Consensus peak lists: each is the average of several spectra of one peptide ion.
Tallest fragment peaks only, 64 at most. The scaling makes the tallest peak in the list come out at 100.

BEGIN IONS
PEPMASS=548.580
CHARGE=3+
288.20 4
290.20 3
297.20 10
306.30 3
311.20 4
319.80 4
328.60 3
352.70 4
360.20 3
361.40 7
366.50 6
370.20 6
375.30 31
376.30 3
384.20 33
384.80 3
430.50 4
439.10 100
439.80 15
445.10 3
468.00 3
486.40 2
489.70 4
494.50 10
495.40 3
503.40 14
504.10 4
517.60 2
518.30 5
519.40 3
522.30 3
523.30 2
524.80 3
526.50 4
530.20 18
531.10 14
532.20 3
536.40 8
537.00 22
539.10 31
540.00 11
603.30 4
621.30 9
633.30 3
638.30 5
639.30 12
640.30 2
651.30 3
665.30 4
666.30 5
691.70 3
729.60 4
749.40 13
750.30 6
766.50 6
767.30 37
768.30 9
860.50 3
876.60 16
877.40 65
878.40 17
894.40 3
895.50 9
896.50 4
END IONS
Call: QFYQM[Oxidation]YKEICM[Oxidation]K (prob. 0.75)
Peak labels: 639.30 -> y5; 767.30 -> y6; 384.20 -> y6^2+; 539.10 -> y8^2+; 603.30 -> y9^2+; 877.40 -> b6; 503.40 -> b7^2+; 621.30 -> y5-H2O; 375.30 -> y6-H2O^2+; 530.20 -> y8-H2O^2+; 439.10 -> b3 or b6^2+; 749.40 -> b11^2+ or y11-H2O^2+; 640.30 -> y5 isotope; 768.30 -> y6 isotope; 878.40 -> b6 isotope

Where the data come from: Sample source (organism): Rattus norvegicus. Fragmentation mode: CID. Low-resolution MS/MS; allow 0.5 m/z on fragment masses.